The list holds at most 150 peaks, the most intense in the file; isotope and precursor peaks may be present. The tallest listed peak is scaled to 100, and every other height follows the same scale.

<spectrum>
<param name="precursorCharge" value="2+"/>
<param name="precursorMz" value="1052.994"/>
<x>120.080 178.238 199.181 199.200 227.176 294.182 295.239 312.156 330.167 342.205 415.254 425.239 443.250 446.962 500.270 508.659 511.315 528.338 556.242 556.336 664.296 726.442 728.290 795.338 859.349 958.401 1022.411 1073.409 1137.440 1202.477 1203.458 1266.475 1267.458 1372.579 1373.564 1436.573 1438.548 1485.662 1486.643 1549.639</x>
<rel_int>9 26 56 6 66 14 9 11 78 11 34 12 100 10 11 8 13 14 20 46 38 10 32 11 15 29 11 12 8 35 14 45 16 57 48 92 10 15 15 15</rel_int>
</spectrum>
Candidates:
1. ILTDLLGIEDYMGDM[+15.9949]DFK [confident, 99%]
Theoretical neutral mass: 2103.9744 Da | Intensity explained: 79% | Cleavages seen: 12 of 17 | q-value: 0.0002 | Neutral mass: 2103.973 Da
Fragment ions:
120.080: immonium F
199.181: a2+
227.176: b2+
294.182: y2+
312.156: LTD-H2O internal
330.167: LTD internal
342.205: DLL internal
415.254: a4+
425.239: b4-H2O+
443.250: b4+
528.338: a5+
556.242: y4+
556.336: b5+
664.296: y6-CH4SO+
726.442: b7+
728.290: y6+
795.338: y7-CH4SO+
859.349: y7+
958.401: y8-CH4SO+
1022.411: y8+
1137.440: y9+
1266.475: y10+
1372.579: y12-CH4SO+
1436.573: y12+
1485.662: y13-CH4SO+
1549.639: y13+

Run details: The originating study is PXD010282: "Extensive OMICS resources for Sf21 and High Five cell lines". The study covers Spodoptera frugiperda and Trichoplusia ni. Protease for the digest: trypsin. Processing: isotope clusters collapsed and converted to charge 1; other peaks left as measured.